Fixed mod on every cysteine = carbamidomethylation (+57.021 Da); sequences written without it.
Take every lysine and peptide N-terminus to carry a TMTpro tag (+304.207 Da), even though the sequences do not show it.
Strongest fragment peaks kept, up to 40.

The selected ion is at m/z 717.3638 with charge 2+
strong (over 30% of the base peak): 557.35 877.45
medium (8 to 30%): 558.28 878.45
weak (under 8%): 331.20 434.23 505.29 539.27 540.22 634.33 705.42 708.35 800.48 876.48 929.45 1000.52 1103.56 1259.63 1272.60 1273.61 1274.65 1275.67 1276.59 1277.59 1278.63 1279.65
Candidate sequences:
  EAEAGDPEGVR [confident]
Molecular formula: C53[13C]7H97N15[15N]2O23
Error: +0.8 ppm
Bond coverage: 7 of 10
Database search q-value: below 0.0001
Protein: Uncharacterized protein (KY5_0694c, A0A291Q287)
Position in protein: 245-255
Observed mass: 1432.713 Da
Order not shown by the fragments: G5-D6, P7-E8, G9-V10
Marked peaks: 331.20 y3 +GVR, 557.35 y5 +PE, 800.48 y8 +AGD, 1000.52 y10 +AE, 434.23 b1 +E, 505.29 b2 +A, 634.33 b3 +E, 705.42 b4 +A, 877.45 b6 +GD, 1103.56 b8 +PE, 1259.63 b10 +GV, 558.28 y5 13C, 878.45 b6 13C

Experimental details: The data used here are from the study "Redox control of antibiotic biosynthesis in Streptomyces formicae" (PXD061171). This sample is of Streptomyces formicae origin. Experimental condition: material: whole-cell biomass; medium: SFM agar; time: 5 days growth. Enzymatic digestion was performed using trypsin. Spectra were acquired by CID fragmentation; the instrument was Orbitrap Eclipse. Fragment tolerance: 0.5 m/z.